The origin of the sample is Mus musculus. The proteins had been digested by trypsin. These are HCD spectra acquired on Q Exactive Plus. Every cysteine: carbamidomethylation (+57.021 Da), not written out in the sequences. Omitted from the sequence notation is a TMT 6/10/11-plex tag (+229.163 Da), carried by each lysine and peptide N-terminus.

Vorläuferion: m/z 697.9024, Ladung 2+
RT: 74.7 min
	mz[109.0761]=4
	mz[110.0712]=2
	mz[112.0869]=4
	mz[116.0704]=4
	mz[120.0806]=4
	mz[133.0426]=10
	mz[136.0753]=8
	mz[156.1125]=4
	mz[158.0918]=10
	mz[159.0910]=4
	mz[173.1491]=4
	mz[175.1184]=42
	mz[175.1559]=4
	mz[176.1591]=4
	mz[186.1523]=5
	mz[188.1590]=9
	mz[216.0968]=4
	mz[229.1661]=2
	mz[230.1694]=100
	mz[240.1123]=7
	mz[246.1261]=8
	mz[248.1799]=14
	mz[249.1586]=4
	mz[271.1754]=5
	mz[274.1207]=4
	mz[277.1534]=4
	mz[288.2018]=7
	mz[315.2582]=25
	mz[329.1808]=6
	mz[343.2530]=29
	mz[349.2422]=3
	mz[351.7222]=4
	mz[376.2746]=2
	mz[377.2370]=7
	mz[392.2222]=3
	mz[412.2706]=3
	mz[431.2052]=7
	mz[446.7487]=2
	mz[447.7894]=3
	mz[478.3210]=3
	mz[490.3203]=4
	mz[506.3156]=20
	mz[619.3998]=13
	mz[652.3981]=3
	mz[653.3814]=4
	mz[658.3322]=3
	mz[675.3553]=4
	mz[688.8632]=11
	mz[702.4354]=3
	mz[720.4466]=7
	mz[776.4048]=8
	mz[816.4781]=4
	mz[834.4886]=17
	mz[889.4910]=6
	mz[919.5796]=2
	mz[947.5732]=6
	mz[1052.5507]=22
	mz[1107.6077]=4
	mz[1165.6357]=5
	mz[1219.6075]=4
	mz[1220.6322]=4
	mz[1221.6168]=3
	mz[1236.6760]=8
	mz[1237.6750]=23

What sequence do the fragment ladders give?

For the precursor at m/z 697.9024 in charge state 2+, the neutral mass is 1393.790 Da.

y fragments, read from the C-terminus, starting with one water and one proton (19.018):
y1 175.1184: +156.1006 = R
y2 288.2018: +113.0834 = L/I
y(n) 675.3553: +387.1535 = unidentified residues
y(n) 776.4048: +101.0495 = T
y(n) 889.4910: +113.0862 = L/I
y(n) 1052.5507: +163.0597 = Y
Going from the last y ion to the whole peptide (MH+): 342.25 = L/I with the terminal +229.16

b ions in order from the N-terminus, measured from a proton (1.007):
b1 343.2530: +342.2457 = L/I with the terminal +229.16
b2 506.3156: +163.0626 = Y
b3 619.3998: +113.0842 = L/I
b4 720.4466: +101.0468 = T
b5 834.4886: +114.0420 = N
b6 947.5732: +113.0846 = L/I
b7 1107.6077: +160.0345 = C(+57.02)
The whole peptide (MH+ - H2O) lies 269.18 above the last b ion, matching a mass that would fit L/I + R

Peptide: IYLTNLCLR | calculated mass: 1393.795 Da. Caveat: nothing in these steps tells L from I.

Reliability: 99%
Assignments:
112.0869 immonium R-NH3
133.0426 immonium C(cam)
136.0753 immonium Y
158.0918 y_1-NH3
175.1184 y_1
216.0968 internal-TN
230.1694 tag ion
246.1261 internal-LC-CO
249.1586 internal-YL-CO
271.1754 y_2-NH3
274.1207 internal-LC
277.1534 internal-YL
288.2018 y_2
315.2582 a_1
329.1808 internal-LTN
343.2530 b_1
431.2052 y_3-NH3
478.3210 a_2
506.3156 b_2
619.3998 b_3
658.3322 y_5-NH3
675.3553 y_5
702.4354 b_4-H2O
720.4466 b_4
776.4048 y_6
816.4781 b_5-H2O
834.4886 b_5
889.4910 y_7
919.5796 a_6
947.5732 b_6
1052.5507 y_8
1107.6077 b_7